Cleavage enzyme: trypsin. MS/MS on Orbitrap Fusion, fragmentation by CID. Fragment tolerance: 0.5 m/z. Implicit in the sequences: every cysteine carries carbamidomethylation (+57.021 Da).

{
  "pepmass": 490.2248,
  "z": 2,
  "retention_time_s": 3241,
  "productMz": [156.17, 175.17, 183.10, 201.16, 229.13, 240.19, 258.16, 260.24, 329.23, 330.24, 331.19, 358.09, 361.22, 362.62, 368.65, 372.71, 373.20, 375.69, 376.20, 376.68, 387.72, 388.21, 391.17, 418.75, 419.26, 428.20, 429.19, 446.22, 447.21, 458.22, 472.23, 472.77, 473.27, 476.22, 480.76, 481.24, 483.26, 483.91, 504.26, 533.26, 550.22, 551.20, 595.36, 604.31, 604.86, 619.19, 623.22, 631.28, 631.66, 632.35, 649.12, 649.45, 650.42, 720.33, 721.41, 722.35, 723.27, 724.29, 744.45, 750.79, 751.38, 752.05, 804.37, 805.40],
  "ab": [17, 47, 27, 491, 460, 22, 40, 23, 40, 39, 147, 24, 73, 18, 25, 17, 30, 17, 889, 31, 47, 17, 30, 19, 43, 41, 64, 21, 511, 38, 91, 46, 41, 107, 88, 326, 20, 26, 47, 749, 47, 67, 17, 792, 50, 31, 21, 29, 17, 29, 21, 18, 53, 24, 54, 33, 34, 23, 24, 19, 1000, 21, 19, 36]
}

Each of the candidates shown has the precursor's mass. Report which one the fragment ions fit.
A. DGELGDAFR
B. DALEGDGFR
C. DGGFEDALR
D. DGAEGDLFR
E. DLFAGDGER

Chosen: E (DLFAGDGER). Looking at matched b and y ions, we get 3 for A, 4 for B, 5 for C, 5 for D and 12 for E.

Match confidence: 99%
Ion assignments: [(175.17, "y1 +R"), (361.22, "y3 +GE"), (476.22, "y4 +D"), (533.26, "y5 +G"), (604.31, "y6 +A"), (751.38, "y7 +F"), (229.13, "b2 +DL"), (376.20, "b3 +F"), (447.21, "b4 +A"), (504.26, "b5 +G"), (805.40, "b8 +DGE"), (458.22, "y4-H2O"), (429.19, "b4-H2O"), (201.16, "a2"), (419.26, "a4"), (481.24, "precursor-H2O++")]